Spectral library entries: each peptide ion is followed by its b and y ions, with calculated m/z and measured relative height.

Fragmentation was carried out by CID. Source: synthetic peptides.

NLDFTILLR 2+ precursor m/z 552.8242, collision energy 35
175.119 / 3 <y1>
228.134 / 25 <b2>
288.203 / 11 <y2>
343.161 / 9 <b3>
401.287 / 14 <y3>
439.261 / 2 <y7++>
490.230 / 10 <b4>
495.803 / 7 <y8++>
514.371 / 12 <y4>
591.277 / 6 <b5>
615.419 / 19 <y5>
704.361 / 5 <b6>
762.487 / 32 <y6>
817.445 / 7 <b7>
877.514 / 100 <y7>
930.529 / 5 <b8>

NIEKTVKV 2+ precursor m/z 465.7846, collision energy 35
228.134 / 31 <b2>
243.140 / 1 <b4++>
246.181 / 16 <y2>
343.198 / 3 <b6++>
345.250 / 4 <y3>
352.221 / 2 <y6++>
357.177 / 14 <b3>
407.245 / 40 <b7++>
408.763 / 25 <y7++>
446.297 / 12 <y4>
485.272 / 2 <b4>
574.392 / 22 <y5>
586.320 / 55 <b5>
685.388 / 32 <b6>
703.435 / 100 <y6>
813.483 / 6 <b7>
816.519 / 2 <y7>

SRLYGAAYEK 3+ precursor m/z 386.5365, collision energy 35
147.113 / 4 <y1>
220.113 / 9 <y3++>
244.140 / 13 <b2>
255.632 / 44 <y4++>
260.648 / 8 <b4++>
276.155 / 7 <y2>
289.158 / 14 <b5++>
291.150 / 26 <y5++>
319.661 / 37 <y6++>
324.677 / 100 <b6++>
357.224 / 22 <b3>
360.195 / 83 <b7++>
401.193 / 5 <y7++>
439.219 / 76 <y3>
441.727 / 8 <b8++>
457.735 / 13 <y8++>
506.248 / 10 <b9++>
510.256 / 91 <y4>
520.288 / 25 <b4>
535.785 / 3 <y9++>
577.309 / 18 <b5>
581.293 / 11 <y5>
638.314 / 25 <y6>
648.346 / 27 <b6>
719.383 / 4 <b7>

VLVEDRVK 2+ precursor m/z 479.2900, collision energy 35
147.113 / 2 <y1>
213.160 / 34 <b2>
246.181 / 1 <y2>
312.228 / 6 <b3>
373.214 / 65 <y6++>
402.282 / 28 <y3>
429.756 / 43 <y7++>
441.271 / 3 <b4>
517.309 / 20 <y4>
556.298 / 12 <b5>
646.352 / 49 <y5>
712.399 / 4 <b6>
745.420 / 100 <y6>
811.467 / 11 <b7>
858.504 / 4 <y7>

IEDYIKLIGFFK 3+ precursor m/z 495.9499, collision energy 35
243.134 / 9 <b2>
294.181 / 2 <y2>
358.161 / 2 <b3>
362.723 / 1 <y6++>
426.771 / 2 <y7++>
438.247 / 1 <b7++>
483.313 / 3 <y8++>
521.224 / 2 <b4>
564.844 / 9 <y9++>
611.355 / 4 <y5>
622.358 / 100 <y10++>
634.308 / 3 <b5>
686.879 / 73 <y11++>
724.439 / 4 <y6>
762.403 / 1 <b6>
852.534 / 1 <y7>
875.487 / 2 <b7>

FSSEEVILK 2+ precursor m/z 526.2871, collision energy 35
235.108 / 29 <b2>
260.197 / 9 <y2>
373.281 / 8 <y3>
409.237 / 7 <y7++>
451.182 / 3 <b4>
472.349 / 8 <y4>
580.225 / 2 <b5>
601.392 / 17 <y5>
679.293 / 4 <b6>
730.435 / 11 <y6>
792.377 / 5 <b7>
817.467 / 100 <y7>
904.499 / 18 <y8>
905.461 / 13 <b8>

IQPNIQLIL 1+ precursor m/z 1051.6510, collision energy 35
453.246 / 9 <b4>
486.329 / 2 <y4>
566.330 / 14 <b5>
599.413 / 2 <y5>
694.388 / 8 <b6>
807.472 / 30 <b7>
810.508 / 55 <y7>
920.556 / 100 <b8>
938.567 / 14 <y8>